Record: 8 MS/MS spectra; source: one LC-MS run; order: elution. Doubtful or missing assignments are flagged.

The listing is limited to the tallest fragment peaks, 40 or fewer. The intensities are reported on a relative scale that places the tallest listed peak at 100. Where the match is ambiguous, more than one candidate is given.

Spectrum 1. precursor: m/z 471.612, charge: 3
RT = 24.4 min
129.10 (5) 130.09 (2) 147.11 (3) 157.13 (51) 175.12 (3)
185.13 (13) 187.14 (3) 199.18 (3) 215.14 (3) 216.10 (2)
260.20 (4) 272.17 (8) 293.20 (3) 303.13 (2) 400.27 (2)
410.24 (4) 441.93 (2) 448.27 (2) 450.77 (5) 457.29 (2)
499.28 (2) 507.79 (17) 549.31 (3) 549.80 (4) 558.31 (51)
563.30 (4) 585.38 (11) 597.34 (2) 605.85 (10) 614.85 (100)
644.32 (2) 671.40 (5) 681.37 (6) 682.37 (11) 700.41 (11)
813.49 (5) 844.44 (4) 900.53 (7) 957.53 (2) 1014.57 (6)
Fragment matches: 175.12 [y1 +R], 272.17 [y2 +P], 400.27 [y3 +K], 585.38 [y4 +K(+57.02)], 293.20 [y4^2+], 700.41 [y5 +D], 813.49 [y6 +L], 900.53 [y7 +S], 450.77 [y7^2+], 1014.57 [y8 +N], 507.79 [y8^2+], 558.31 [y9^2+ +T], 614.85 [y10^2+ +L], 410.24 [y10^3+], 671.40 [y11^2+ +L], 185.13 [b2 +AL], 499.28 [y8-NH3^2+], 549.31 [y9-H2O^2+], 549.80 [y9-NH3^2+], 605.85 [y10-H2O^2+], 157.13 [a2], 187.14 [LT-CO internal], 215.14 [LT internal], 216.10 [TN internal], 303.13 [TNS internal]
Proposed peptides:
  ALLTNSLDK(+57.02)KPR	tentative
  ALLTNSLDKK(+57.02)PR	doubtful

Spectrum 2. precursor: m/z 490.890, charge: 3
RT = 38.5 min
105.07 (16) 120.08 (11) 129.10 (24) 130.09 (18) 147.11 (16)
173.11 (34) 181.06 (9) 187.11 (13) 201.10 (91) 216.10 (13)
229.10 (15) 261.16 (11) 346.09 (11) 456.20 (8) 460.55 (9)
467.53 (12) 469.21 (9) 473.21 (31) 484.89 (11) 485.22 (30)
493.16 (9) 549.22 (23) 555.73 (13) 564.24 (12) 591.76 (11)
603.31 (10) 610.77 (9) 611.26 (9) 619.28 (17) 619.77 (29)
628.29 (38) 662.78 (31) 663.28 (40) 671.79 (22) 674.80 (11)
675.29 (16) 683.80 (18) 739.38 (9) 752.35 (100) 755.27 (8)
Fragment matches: 147.11 [y1 +K], 261.16 [y2 +N], 603.31 [y5 +DNI], 628.29 [y10^2+], 216.10 [b2 +SQ], 755.27 [b6], 129.10 [y1-H2O], 130.09 [y1-NH3], 619.28 [y10-H2O^2+], 619.77 [y10-NH3^2+], 683.80 [y11-NH3^2+], 484.89 [parent-H2O^3+], 485.22 [parent-NH3^3+]
Proposed peptides:
  SQC(+57.02)VELIDNINK with a calcium ion in place of two protons (+37.947 Da) (unlocalised)	tentative

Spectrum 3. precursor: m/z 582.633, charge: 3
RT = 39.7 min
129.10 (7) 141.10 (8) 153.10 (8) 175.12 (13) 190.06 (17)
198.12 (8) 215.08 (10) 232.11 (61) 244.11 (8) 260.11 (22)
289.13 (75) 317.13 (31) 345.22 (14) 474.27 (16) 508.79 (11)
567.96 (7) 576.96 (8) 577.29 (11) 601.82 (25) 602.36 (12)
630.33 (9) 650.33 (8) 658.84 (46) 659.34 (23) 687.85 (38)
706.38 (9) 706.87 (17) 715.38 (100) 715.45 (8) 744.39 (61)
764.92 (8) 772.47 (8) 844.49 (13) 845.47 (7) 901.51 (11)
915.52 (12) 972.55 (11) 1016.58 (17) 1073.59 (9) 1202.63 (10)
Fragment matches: 175.12 [y1 +R], 345.22 [y3 +GI], 474.27 [y4 +E], 602.36 [y5 +K], 715.45 [y6 +I], 844.49 [y7 +E], 915.52 [y8 +A], 1016.58 [y9 +T], 508.79 [y9^2+], 1202.63 [y11 +GE], 601.82 [y11^2+], 658.84 [y12^2+ +N], 715.38 [y13^2+ +L], 764.92 [y14^2+ +V], 317.13 [b2 +(+57.02)-C(+57.02)V], 650.33 [y12-NH3^2+], 706.38 [y13-H2O^2+], 706.87 [y13-NH3^2+], 190.06 [a1], 289.13 [a2], 576.96 [parent-NH3^3+], 577.29 [parent-NH3^3+ iso1]
Proposed peptides:
  (+57.02)-C(+57.02)VLNGETAEIKEGIR	fairly confident

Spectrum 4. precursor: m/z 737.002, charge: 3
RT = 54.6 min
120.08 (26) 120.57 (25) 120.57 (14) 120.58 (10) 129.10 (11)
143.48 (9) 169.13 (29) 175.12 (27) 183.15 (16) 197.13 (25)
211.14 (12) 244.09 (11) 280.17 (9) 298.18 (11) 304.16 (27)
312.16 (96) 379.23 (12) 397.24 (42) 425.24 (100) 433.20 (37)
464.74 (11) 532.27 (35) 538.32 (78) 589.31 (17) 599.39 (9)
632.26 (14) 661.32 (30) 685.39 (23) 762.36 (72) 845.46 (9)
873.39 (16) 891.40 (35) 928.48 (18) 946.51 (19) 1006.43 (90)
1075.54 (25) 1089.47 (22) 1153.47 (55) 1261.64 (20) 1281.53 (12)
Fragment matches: 175.12 [y1 +R], 304.16 [y2 +E], 433.20 [y3 +E], 532.27 [y4 +V], 661.32 [y5 +E], 762.36 [y6 +T], 891.40 [y7 +E], 1006.43 [y8 +D], 1153.47 [y9 +M(+15.99)], 1281.53 [y10 +Q], 197.13 [b2 +(+26.02)-VA], 312.16 [b3 +D], 425.24 [b4 +I], 538.32 [b5 +L], 685.39 [b6 +F], 928.48 [b8 +NE], 873.39 [y7-H2O], 1089.47 [y9-CH4SO], 632.26 [y10-H2O^2+], 169.13 [a2], 397.24 [a4], 244.09 [NE internal], 120.08 [immonium F]
Proposed peptides:
  (+26.02)-VADILFNEQM(+15.99)DETEVEER	fairly confident

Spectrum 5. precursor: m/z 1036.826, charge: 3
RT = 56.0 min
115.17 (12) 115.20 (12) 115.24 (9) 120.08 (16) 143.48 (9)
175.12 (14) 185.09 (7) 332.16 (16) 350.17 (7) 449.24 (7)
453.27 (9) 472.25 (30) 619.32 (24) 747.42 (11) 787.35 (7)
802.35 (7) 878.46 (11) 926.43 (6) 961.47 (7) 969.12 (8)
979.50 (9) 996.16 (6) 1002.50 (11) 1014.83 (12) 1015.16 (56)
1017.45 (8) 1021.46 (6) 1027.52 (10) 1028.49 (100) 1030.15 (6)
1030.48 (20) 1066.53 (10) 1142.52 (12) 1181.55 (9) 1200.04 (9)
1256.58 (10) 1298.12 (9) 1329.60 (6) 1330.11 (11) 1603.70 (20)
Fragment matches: 175.12 [y1 +R], 472.25 [y4 +PAE], 619.32 [y5 +F], 747.42 [y6 +K], 878.46 [y7 +M], 979.50 [y8 +T], 1066.53 [y9 +S], 1181.55 [y10 +D], 787.35 [y14^2+], 1329.60 [y23^2+], 350.17 [b3 +TTF], 449.24 [b4 +V], 961.47 [b8], 185.09 [b2-H2O], 332.16 [b3-H2O], 1030.15 [parent-H2O^3+], 1030.48 [parent-NH3^3+], 120.08 [immonium F], 1330.11 [y23^2+ iso1]
Proposed peptides:
  TTFVFLDHLKDTDTSGM(+15.99)DSTMKFPAER picked at isotope +2	fairly confident

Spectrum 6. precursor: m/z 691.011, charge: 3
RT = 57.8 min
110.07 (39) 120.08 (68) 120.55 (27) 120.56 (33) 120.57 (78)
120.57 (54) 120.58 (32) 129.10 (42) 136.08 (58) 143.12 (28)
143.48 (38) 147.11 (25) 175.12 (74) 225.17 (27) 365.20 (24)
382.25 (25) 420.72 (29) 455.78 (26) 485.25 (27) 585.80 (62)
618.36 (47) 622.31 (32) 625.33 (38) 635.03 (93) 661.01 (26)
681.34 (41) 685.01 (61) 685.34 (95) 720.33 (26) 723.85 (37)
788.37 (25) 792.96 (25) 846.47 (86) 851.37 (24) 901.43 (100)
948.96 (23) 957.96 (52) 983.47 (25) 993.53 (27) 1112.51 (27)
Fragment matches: nothing assigned
Proposed peptides: not identified

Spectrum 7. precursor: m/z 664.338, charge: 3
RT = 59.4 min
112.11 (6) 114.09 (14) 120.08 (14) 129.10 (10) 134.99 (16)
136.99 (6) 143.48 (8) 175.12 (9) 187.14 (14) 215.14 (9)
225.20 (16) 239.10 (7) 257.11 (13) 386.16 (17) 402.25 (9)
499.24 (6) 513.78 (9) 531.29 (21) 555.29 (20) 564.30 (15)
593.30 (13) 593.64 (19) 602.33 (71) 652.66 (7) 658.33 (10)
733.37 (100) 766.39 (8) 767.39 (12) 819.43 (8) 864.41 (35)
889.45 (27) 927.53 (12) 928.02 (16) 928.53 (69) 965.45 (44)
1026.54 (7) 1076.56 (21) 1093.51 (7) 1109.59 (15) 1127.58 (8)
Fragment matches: 175.12 [y1 +R], 402.25 [y3 +NI], 531.29 [y4 +E], 602.33 [y5 +A], 733.37 [y6 +M], 864.41 [y7 +M], 965.45 [y8 +T], 1093.51 [y9 +Q], 257.11 [b2 +(+42.01)-VD], 386.16 [b3 +E], 499.24 [b4 +L], 1026.54 [b9], 513.78 [b9^2+], 564.30 [b10^2+ +T], 239.10 [b2-H2O], 767.39 [b7-H2O], 1109.59 [b10-H2O], 555.29 [b10-H2O^2+], 114.09 [a1], 658.33 [parent-H2O^3+], 187.14 [TL-CO internal], 215.14 [TL internal]
Proposed peptides:
  (+42.01)-VDELKGTLQTMMAENIR	leaning

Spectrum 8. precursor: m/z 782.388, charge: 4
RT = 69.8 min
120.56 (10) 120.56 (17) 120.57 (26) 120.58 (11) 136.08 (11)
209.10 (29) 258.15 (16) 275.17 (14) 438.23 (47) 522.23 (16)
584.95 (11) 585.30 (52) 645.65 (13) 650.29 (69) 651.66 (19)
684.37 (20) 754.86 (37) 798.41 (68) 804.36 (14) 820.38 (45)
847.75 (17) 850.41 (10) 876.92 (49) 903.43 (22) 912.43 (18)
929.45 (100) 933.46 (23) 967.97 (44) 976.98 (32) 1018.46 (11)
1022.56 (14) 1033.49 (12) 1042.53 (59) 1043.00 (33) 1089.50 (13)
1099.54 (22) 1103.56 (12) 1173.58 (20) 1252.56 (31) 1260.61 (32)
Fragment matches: 275.17 [y2 +QK], 438.23 [y3 +Y], 585.30 [y4 +F], 684.37 [y5 +V], 798.41 [y6 +N], 929.45 [y7 +M], 1173.58 [y9 +ML], 1260.61 [y10 +S], 209.10 [b2 +HA], 522.23 [b5 +PTD], 650.29 [b6 +Q], 804.36 [b8 +PG], 903.43 [b9 +V], 1018.46 [b10 +D], 1089.50 [b11 +A], 1252.56 [b12 +Y], 754.86 [b14^2+ +KQ], 820.38 [b15^2+ +M], 876.92 [b16^2+ +L], 584.95 [b16^3+], 933.46 [b17^2+ +I], 976.98 [b18^2+ +S], 651.66 [b18^3+], 847.75 [b23^3+], 258.15 [y2-NH3], 912.43 [y7-NH3], 967.97 [b18-H2O^2+], 1033.49 [b19-H2O^2+], 136.08 [immonium Y]
Proposed peptides:
  HAPTDQPGVDAYKQMLISMLMNVFYQK picked at isotope +1	confident

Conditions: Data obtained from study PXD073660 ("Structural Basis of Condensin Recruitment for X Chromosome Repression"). The sample is from Caenorhabditis elegans. Recorded for this sample: treatment: BS3 cross-linking; dose: 0.5 mM BS3; extract: in-gel trypsin digest of cross-linked bands. The proteins were cleaved with trypsin. Instrument | Orbitrap Ascend.